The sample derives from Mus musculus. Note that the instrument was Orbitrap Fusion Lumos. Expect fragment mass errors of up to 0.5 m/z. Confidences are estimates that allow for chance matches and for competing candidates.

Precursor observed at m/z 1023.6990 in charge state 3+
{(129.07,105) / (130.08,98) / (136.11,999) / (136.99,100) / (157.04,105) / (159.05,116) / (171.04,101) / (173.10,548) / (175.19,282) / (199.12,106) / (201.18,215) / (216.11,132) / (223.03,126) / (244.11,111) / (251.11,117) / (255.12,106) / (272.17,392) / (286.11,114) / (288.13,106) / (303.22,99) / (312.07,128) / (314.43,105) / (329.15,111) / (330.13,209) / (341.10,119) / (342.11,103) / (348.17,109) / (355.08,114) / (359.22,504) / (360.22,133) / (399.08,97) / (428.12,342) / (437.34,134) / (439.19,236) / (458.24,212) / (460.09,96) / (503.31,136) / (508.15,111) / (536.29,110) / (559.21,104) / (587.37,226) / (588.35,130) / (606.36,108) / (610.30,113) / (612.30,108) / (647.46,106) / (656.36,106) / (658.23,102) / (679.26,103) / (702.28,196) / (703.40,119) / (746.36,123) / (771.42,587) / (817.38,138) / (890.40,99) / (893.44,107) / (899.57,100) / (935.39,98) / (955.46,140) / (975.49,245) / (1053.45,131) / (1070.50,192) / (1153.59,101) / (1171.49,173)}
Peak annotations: -
First choice: no confident match